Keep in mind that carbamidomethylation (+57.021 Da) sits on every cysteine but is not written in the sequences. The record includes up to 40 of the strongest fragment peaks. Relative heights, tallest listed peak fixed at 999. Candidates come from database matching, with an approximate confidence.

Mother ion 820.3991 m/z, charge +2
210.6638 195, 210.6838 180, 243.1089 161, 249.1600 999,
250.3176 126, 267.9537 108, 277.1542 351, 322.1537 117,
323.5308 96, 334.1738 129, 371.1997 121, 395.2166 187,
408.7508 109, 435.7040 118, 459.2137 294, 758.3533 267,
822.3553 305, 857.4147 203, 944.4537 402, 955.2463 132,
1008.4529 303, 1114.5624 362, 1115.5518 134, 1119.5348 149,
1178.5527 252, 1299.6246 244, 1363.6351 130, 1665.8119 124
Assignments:
y2 +M(+15.99)R	322.1537
y3 +H	459.2137
y6 +TFD	822.3553
y8 +SV	1008.4529
y10 +GL	1178.5527
y12 +GQ	1363.6351
b2 +YI	277.1542
b3 +G	334.1738
y3-64	395.2166
y6-64	758.3533
y8-64	944.4537
y10-64	1114.5624
a2	249.1600
int. GQG	243.1089
Peptide candidates:
- YIGQGLSVTFDHM(+15.99)R (confidence 0.99)
Mods: oxidation on M13; Calculated monoisotopic mass: 1638.7824 Da; Neutral mass: 1638.784 Da

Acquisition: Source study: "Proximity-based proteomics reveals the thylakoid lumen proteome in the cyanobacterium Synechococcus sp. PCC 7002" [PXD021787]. Organisms in this study: Synechococcus sp. and Picosynechococcus sp. PCC 7002. Experimental condition: strain: PCC 7002; material: cells; medium: A+ medium, 37 °C, continuous light; treatment: biotin-phenol 2.5 mM 30 min then H2O2 10 mM 1 min (APEX2 labelling); extract: streptavidin enrichment of biotinylated proteins, on-bead trypsin digest. Digestion enzyme: trypsin. Acquisition instrument: Q Exactive HF-X. The peak lists were processed by MaxQuant, which moves fragments of known charge to their 1+ m/z.